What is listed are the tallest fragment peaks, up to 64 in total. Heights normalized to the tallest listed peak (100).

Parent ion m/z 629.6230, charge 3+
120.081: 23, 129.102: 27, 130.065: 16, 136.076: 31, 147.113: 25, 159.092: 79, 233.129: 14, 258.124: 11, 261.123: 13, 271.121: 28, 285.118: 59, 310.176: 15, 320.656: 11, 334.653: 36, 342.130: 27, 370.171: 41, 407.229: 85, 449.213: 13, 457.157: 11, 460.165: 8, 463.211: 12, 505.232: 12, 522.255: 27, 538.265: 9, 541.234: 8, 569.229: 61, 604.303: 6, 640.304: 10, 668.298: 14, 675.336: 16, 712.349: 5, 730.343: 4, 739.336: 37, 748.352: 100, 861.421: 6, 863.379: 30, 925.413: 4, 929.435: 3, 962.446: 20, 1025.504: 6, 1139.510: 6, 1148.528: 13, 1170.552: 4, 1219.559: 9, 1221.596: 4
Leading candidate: HM[Oxidation]FHVAWVDPEDPYK [almost certain]
Modified residues: oxidation on M2
Formula: C88H119N21O24S
Calculated mass: 1885.8458 Da
Matched intensity: 89%
Cleavages seen: 10 of 14
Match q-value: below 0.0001
Precursor neutral mass: 1885.847 Da
Order not fixed by the main ion series: H1-H4, P10-E11
Fragment ions: 748.352 (y6) | 407.229 (y3) | 159.092 (imm. W) | 569.229 (b4) | 285.118 (b4^2) | 370.171 (b6^2) | 739.336 (b6) | 334.653 (b5^2) | 136.076 (imm. Y) | 863.379 (y7) | 342.130 (int. DPE) | 129.102 (y1-H2O) | 522.255 (y4) | 147.113 (y1) | 120.081 (imm. F) | 962.446 (y8) | 675.336 (b6-CH4SO) | 310.176 (y2) | 233.129 (int. PY-CO) | 668.298 (b5) | 261.123 (int. PY) | 1148.528 (y9) | 463.211 (b7^2) | 505.232 (y4-NH3) | 258.124 (int. AW) | 457.157 (int. DPED) | 640.304 (a5) | 1219.559 (y10) | 541.234 (a4) | 861.421 (b7-CH4SO) | 1139.510 (b9) | 604.303 (b5-CH4SO) | 730.343 (y6-H2O) | 925.413 (b7)

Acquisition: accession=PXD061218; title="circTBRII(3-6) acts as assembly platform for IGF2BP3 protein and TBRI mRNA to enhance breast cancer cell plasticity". Sample from Homo sapiens. Sample details: strain: MDA-MB-231; material: cell lysate; extract: RNA pull-down with biotinylated antisense probe, on-bead tryptic digest. Proteins were digested with trypsin. Spectra were acquired by HCD fragmentation; the instrument was Orbitrap Exploris 480.